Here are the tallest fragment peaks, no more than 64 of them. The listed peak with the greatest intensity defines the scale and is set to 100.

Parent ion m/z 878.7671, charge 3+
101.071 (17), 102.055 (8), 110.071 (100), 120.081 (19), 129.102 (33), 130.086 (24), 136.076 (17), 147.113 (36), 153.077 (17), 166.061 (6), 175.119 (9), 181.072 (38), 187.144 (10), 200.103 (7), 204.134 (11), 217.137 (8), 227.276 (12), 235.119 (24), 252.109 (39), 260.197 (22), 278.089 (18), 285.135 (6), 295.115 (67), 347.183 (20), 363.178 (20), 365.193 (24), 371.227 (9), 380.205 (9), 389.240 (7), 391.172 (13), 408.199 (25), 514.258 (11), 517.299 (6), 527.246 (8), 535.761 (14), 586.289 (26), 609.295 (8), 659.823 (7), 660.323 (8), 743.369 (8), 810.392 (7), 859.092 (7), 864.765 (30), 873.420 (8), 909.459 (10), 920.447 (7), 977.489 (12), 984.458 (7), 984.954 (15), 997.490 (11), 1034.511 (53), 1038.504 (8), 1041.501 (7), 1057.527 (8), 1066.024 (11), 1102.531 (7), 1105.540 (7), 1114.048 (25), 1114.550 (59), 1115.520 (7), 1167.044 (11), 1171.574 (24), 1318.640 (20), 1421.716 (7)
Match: (+43.01)-HNLPHNSLNFVFHGGSGSTAQEIK (confidence 65%); or anything else (confidence 35%)
Annotation: {"147.11": "y1", "260.20": "y2", "389.24": "y3", "517.30": "y4", "977.49": "y10", "1034.51": "y11", "1171.57": "y12", "586.29": "y12(2+)", "1318.64": "y13", "659.82": "y13(2+)", "1114.05": "y21(2+)", "181.07": "b1", "295.12": "b2", "408.20": "b3", "535.76": "b9(2+)", "609.30": "b10(2+)", "129.10": "y1-H2O", "130.09": "y1-NH3", "371.23": "y3-H2O", "1105.54": "y21-NH3(2+)", "278.09": "b2-NH3", "391.17": "b3-NH3", "527.25": "b9-NH3(2+)", "153.08": "a1", "380.21": "a3", "200.10": "AQ internal", "235.12": "PH internal", "252.11": "HN internal", "285.14": "FH internal", "101.07": "immonium Q", "102.06": "immonium E", "110.07": "immonium H", "120.08": "immonium F", "660.32": "y13(2+) 13C", "1114.55": "y21(2+) 13C"}

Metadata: The peptides result from digestion with trypsin. Spectra were acquired by HCD fragmentation.